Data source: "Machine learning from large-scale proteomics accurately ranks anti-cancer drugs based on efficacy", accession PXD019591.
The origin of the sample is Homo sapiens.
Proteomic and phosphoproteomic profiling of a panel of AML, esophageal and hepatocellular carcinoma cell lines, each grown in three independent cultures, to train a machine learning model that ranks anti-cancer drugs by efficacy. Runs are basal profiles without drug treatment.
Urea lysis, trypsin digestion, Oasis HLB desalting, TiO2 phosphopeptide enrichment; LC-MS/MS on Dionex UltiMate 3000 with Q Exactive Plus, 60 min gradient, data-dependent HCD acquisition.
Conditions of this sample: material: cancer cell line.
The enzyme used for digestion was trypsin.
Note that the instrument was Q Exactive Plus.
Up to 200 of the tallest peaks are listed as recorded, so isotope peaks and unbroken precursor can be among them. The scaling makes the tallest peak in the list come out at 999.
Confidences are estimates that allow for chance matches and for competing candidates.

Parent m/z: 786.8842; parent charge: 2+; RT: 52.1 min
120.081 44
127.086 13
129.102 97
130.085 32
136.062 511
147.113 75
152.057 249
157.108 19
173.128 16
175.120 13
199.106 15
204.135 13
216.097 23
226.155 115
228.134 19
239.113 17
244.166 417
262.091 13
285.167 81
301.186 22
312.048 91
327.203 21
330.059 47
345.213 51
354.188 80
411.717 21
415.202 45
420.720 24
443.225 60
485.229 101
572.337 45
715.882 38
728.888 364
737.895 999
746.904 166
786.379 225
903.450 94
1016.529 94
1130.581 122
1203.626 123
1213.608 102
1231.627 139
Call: RQS(ph)MAFSILNTPK [0.90]; RQSMAFS(ph)ILNTPK [0.10]
Monoisotopic mass: 1571.7531 Da; Precursor error: +0.5 ppm; Intensity explained: 55%; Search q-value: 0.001; Source protein: Nuclear mitotic apparatus protein 1 (NUMA1, Q14980); Organism: Homo sapiens; Measured neutral mass: 1571.754 Da
Fragment ions under the best match: 120.081 (immonium F), 129.102 (y1-H2O), 130.085 (y1-NH3), 147.113 (y1), 199.106 (int. TP), 216.097 (int. NT), 226.155 (y2-H2O), 228.134 (int. LN), 244.166 (y2), 285.167 (b2), 327.203 (y3-H2O), 345.213 (y3), 354.188 (b3-H3PO4), 485.229 (b4-H3PO4), 572.337 (y5), 737.895 (prec-H3PO4 2+), 903.450 (b8-H3PO4), 1016.529 (b9-H3PO4), 1130.581 (b10-H3PO4), 1231.627 (b11-H3PO4)